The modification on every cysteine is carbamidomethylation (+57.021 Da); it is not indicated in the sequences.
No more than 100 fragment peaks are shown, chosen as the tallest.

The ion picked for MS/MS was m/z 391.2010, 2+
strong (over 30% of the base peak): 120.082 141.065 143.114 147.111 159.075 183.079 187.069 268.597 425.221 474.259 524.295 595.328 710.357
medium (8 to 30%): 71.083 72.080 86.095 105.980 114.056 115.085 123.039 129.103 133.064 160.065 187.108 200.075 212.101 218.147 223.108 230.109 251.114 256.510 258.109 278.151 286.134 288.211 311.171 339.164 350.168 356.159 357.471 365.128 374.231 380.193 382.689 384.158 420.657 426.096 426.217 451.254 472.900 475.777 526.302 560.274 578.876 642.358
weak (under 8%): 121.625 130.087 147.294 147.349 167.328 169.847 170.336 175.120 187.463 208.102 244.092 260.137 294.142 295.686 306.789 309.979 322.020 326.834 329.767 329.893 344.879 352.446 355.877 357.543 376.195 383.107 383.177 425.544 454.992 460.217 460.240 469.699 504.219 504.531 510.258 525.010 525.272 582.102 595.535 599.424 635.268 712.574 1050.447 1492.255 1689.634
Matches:
1) ADAVFMK [99%]
Calculated mass: 780.3840 Da
Error: +4.4 ppm
Cleavages seen: 6 of 6
Observed mass: 780.387 Da
Order not fixed by the main ion series: none
Identified fragments: 595.328 y5; 187.069 b2; 425.221 y3; 710.357 y6; 159.075 a2; 147.111 y1; 524.295 y4; 120.082 imm. F; 258.109 b3; 339.164 b4-H2O; 278.151 y2; 382.689 p-NH3(2+); 129.103 y1-H2O; 72.080 imm. V; 130.087 y1-NH3

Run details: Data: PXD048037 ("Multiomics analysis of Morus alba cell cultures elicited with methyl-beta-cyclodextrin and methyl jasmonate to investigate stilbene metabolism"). The specimen is from Morus alba. Sample conditions: material: suspension culture cells; extract: total protein, phenol extraction, tryptic digest. The enzyme used for digestion was trypsin. Acquisition details: instrument 6550 iFunnel Q-TOF LC/MS, fragmentation CID.